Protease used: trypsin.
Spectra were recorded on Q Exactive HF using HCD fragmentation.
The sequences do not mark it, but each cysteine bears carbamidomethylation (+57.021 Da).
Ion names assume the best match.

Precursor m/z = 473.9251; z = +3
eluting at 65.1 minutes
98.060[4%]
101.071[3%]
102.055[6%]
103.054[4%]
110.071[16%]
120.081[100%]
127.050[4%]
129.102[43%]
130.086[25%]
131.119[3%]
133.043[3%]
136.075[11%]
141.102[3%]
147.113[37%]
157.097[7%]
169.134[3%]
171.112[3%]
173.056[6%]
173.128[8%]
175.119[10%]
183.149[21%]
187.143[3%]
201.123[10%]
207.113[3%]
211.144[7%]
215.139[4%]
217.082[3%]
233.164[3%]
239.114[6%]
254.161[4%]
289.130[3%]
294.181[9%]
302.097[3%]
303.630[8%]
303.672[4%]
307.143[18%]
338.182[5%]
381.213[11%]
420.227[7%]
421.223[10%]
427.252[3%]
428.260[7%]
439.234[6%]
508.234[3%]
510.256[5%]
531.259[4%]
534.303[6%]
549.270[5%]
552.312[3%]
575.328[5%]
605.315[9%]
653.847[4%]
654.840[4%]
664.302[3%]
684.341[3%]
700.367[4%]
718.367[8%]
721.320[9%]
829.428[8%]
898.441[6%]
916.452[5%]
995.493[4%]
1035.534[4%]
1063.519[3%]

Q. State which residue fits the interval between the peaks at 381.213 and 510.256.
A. The interval measures 129.043 and matches glutamate (E), residue mass 129.043.

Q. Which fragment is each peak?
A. 147.113 y1, 294.181 y2, 381.213 y3, 510.256 y4, 605.315 y10++, 653.847 y11++, 211.144 b2, 129.102 y1-H2O, 130.086 y1-NH3, 575.328 b5-H2O, 183.149 a2, 217.082 int ES, 254.161 int PR, 684.341 int PPREGF, 102.055 immonium E, 120.081 immonium F

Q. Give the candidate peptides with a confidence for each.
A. LPPREGFLESFK 0.99